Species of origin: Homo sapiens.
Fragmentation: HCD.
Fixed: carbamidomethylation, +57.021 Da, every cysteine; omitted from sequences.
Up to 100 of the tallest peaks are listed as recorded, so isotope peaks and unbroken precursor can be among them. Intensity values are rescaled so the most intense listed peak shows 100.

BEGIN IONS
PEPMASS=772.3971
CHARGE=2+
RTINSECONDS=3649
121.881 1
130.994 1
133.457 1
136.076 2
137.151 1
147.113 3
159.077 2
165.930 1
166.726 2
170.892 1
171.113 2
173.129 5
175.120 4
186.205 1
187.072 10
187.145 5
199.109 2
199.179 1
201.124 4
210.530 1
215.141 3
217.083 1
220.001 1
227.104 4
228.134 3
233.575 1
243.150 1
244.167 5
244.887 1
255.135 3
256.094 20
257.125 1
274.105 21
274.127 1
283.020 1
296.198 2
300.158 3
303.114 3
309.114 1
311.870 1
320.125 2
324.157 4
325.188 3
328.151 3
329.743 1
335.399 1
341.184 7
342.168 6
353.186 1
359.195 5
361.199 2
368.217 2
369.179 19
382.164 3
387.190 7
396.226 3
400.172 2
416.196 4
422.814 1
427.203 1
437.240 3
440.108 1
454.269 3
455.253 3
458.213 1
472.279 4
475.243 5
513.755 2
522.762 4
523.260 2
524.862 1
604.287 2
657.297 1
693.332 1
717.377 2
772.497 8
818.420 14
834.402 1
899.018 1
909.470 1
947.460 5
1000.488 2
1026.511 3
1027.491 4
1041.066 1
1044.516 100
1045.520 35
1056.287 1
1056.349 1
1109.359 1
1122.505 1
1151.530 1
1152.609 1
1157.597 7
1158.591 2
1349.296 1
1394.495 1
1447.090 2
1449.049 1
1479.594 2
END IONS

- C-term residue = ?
  R, that is, arginine.

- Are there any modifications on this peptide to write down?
  No, nothing to report.

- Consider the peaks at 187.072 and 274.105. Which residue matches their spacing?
  gap=87.033; residue=serine (S); residue mass=87.032

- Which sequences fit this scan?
  GESLLPETLENWR
Certainty: 99%

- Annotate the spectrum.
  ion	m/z
y1+	175.120
y2+	361.199
y3+	475.243
y4+	604.287
y5+	717.377
y6+	818.420
y7+	947.460
y8+	1044.516
y8++	522.762
y9+	1157.597
b2+	187.072
b3+	274.105
b4+	387.190
y3-NH3+	458.213
y8-H2O+	1026.511
y8-NH3+	1027.491
y8-H2O++	513.755
b3-H2O+	256.094
b4-H2O+	369.179
a2+	159.077
a4+	359.195
int SL-CO	173.129
int TL-CO	187.145
int PE-CO	199.109
int SL	201.124
int TL	215.141
int ES	217.083
int PE	227.104
int PET	328.151
y8++ 13C	523.260
y8+ 13C	1045.520
y9+ 13C	1158.591

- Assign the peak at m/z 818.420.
  The identity of the m/z 818.420 peak is y6+: the last 6 residues (TLENWR), charge 1+.

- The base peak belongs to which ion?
  m/z 1044.516 corresponds to y8+, i.e. the last 8 residues (PETLENWR), charge 1+.

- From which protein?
  Acyl-coenzyme A synthetase ACSM2A, mitochondrial (ACSM2A, Q08AH3), residues 338 to 350; the same sequence is also encoded elsewhere (other genes: 1).

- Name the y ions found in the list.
  y1, y2, y3, y4, y5, y6, y7, y8 and y9.